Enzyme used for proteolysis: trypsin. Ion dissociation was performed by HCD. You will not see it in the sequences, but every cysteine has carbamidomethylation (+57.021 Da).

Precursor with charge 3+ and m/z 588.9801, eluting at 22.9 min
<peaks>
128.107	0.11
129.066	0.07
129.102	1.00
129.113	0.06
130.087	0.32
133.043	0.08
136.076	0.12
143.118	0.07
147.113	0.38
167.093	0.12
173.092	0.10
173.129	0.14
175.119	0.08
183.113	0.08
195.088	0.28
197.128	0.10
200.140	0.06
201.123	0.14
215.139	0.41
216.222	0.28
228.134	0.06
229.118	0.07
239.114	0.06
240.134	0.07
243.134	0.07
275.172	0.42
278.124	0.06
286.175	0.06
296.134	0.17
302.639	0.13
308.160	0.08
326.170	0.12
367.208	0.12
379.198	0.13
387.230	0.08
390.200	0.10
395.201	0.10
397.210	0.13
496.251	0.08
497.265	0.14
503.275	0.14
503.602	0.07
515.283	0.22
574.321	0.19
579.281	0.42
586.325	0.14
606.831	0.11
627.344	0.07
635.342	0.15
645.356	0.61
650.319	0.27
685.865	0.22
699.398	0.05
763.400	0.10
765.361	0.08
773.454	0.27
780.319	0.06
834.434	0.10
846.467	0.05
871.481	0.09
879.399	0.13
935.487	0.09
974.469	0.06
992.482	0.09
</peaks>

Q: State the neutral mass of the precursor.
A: First m/z − 1.00728, then × 3: 1763.918 Da.

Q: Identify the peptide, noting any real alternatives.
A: VTGHTGPDNLKAALDGAK (99%)

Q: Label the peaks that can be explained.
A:
147.113,y1
275.172,y3
390.200,y4
503.275,y5
574.321,y6
645.356,y7
773.454,y8
387.230,y8++
606.831,y12++
635.342,y13++
685.865,y14++
201.123,b2
395.201,b4
496.251,b5
650.319,b7
765.361,b8
879.399,b9
992.482,b10
129.102,y1-H2O
130.087,y1-NH3
200.140,y2-H2O
627.344,y7-H2O
183.113,b2-H2O
240.134,b3-H2O
974.469,b10-H2O
173.129,a2
367.208,a4
129.066,int GA
167.093,int GH-CO
195.088,int GH
228.134,int NL
229.118,int LD
239.114,int HT
278.124,int TGH-H2O
296.134,int TGH
Further peaks fit a co-eluting peptide: EITALAPSTM[+15.9949]K (2+, m/z 589.31): b2 243.134, y5 579.281, y7 763.400, y8 834.434, y9 935.487